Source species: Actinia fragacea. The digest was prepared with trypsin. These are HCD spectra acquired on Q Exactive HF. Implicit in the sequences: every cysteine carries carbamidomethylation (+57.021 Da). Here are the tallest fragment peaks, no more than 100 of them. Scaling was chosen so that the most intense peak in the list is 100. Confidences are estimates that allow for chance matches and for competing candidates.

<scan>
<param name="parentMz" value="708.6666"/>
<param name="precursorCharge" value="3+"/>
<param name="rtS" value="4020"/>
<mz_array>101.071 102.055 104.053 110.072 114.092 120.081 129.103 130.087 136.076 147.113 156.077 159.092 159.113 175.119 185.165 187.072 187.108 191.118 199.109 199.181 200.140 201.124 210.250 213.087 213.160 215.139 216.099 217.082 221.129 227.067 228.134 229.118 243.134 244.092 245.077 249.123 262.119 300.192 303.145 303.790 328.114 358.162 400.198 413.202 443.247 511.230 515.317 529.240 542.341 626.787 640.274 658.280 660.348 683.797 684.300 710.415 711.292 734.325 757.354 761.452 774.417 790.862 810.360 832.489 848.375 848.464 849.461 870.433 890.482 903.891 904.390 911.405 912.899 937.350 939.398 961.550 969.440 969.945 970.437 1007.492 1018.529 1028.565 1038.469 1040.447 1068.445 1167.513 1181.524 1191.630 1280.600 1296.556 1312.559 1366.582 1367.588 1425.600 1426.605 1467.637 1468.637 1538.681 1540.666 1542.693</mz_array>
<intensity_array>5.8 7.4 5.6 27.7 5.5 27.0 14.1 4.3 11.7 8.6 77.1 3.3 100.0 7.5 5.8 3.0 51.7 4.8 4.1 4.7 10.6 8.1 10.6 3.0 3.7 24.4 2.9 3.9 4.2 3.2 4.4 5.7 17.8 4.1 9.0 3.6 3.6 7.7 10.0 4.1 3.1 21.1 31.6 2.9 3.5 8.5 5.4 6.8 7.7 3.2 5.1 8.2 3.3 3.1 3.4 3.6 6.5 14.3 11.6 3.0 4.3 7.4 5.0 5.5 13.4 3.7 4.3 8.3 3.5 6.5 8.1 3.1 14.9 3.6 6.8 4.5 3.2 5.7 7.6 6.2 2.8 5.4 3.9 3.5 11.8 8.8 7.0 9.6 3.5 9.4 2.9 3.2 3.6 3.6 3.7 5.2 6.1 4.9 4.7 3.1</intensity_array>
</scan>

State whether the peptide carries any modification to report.
Modifications to report: none.

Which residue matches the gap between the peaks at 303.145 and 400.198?
The step is 97.053; proline (P) has residue mass 97.053 and matches it.

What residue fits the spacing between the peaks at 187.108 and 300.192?
A residue mass of 113.084, that of leucine or isoleucine (L/I), matches the observed gap of 113.084.

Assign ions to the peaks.
156.077 (y1 +H), 303.145 (y2 +F), 400.198 (y3 +P), 529.240 (y4 +E), 658.280 (y5 +E), 757.354 (y6 +V), 870.433 (y7 +L), 1007.492 (y8 +H), 1366.582 (y11 +DED), 683.797 (y11²⁺), 1467.637 (y12 +T), 734.325 (y12²⁺), 790.862 (y13²⁺ +I), 848.375 (y14²⁺ +D), 912.899 (y15²⁺ +E), 969.440 (y16²⁺ +I), 187.108 (b2 +SV), 300.192 (b3 +I), 511.230 (y4-H2O), 640.274 (y5-H2O), 903.891 (y15-H2O²⁺), 159.113 (a2), 185.165 (internal VI-CO), 201.124 (internal DI-CO), 213.160 (internal VI), 215.139 (internal IT), 217.082 (internal TD), 227.067 (internal ED-H2O), 229.118 (internal DI), 243.134 (internal IE), 245.077 (internal ED), 358.162 (internal IED), 102.055 (imm E), 110.072 (imm H), 120.081 (imm F), 684.300 (y11²⁺ M+1), 904.390 (y15-H2O²⁺ M+1), 969.945 (y16²⁺ M+1), 1367.588 (y11 M+1), 1468.637 (y12 M+1)

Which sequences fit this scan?
#1 SVIEDITDEDHLVEEPFH (confidence 0.99)